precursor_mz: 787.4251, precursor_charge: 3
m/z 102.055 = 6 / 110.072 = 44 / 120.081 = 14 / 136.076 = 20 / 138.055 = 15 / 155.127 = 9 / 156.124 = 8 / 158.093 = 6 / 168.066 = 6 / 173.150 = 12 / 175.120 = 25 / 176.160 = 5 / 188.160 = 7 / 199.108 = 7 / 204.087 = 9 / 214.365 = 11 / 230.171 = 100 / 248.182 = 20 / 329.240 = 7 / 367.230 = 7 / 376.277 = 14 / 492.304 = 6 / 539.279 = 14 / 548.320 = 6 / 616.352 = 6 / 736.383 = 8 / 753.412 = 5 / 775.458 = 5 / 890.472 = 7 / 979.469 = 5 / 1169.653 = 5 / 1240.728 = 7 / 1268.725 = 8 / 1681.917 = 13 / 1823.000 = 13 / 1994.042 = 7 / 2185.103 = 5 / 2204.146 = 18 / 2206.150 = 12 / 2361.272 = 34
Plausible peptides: {"(+229.16)-HGDIK(+229.16)C(+57.02)VLNEGMPIYR": 0.99}
Formula: C98[13C]8H172N26[15N]2O28S2 | Matched intensity: 52% | Protein match: DnaJ homolog subfamily A member 1 (DNAJA1, P31689) | Taxon: Homo sapiens | Observed mass: 2359.253 Da | Order not fixed by the main ion series: G2-D3, I4-C6, N9-E10, P13-Y15
Identified fragments: imm(E) = 102.055 | imm(H) = 110.072 | imm(Y) = 136.076 | y(1)-17 = 158.093 | y(1) = 175.120 | intact tag = 230.171 | b(1) = 367.230 | b(3) = 539.279 | y(4) = 548.320 | y(6) = 736.383 | y(8) = 979.469 | b(6) = 1169.653 | a(7) = 1240.728 | b(7) = 1268.725 | b(11) = 1681.917 | y(15) = 1994.042

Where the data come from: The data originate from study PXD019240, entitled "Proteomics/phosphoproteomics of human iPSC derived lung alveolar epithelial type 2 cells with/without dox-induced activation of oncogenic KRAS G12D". Sample from Homo sapiens. Recorded for this sample: strain: iPSC line with NKX2-1 GFP and SFTPC tdTomato reporters; material: iPSC-derived alveolar epithelial type 2 cells; genotype: doxycycline-inducible KRAS G12D in AAVS1; extract: whole proteome; tmt mix: doxycycline vs vehicle. Proteolytic enzyme: trypsin. Analysis was carried out on Q Exactive HF-X. Multiply charged fragments may be listed at their singly charged m/z, since the data were charge-deconvoluted.